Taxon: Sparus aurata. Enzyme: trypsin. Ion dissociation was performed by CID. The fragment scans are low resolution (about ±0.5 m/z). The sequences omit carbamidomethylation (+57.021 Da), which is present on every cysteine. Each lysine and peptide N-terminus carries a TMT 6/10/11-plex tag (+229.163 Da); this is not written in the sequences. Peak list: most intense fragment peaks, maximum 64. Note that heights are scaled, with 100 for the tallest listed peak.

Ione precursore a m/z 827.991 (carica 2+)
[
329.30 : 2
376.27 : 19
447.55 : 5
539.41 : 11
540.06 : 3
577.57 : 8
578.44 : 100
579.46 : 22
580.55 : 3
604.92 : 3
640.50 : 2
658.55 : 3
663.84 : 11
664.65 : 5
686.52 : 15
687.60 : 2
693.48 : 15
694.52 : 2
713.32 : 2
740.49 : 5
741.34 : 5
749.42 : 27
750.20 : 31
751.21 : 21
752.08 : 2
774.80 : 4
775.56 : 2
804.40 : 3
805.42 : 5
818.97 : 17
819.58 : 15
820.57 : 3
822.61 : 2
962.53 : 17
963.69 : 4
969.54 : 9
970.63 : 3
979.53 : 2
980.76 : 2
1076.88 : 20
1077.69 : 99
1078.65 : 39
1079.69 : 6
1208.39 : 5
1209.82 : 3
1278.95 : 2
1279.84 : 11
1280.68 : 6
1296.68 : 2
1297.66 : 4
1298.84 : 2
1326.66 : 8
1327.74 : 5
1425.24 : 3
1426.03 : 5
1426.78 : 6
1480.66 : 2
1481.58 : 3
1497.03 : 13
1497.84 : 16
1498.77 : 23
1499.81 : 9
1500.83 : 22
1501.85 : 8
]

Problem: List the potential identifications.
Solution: VKFEDMAK [99%]

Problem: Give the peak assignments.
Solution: 578.44 -> y3; 1077.69 -> b5; 1078.65 -> b5 isotope; 579.46 -> y3 isotope; 376.27 -> y1; 818.97 -> precursor-H2O++; 962.53 -> b4; 686.52 -> b2; 693.48 -> y4; 1279.84 -> b7; 539.41 -> b5++; 663.84 -> y7++; 969.54 -> y6; 1326.66 -> y7; 1280.68 -> b7 isotope; 805.42 -> y5-NH3; 1327.74 -> y7 isotope; 963.69 -> b4 isotope; 970.63 -> y6 isotope; 804.40 -> y5-H2O; 604.92 -> b6++; 658.55 -> a2; 687.60 -> b2 isotope; 329.30 -> b1; 694.52 -> y4 isotope

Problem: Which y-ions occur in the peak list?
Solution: y1, y3, y4, y6 and y7.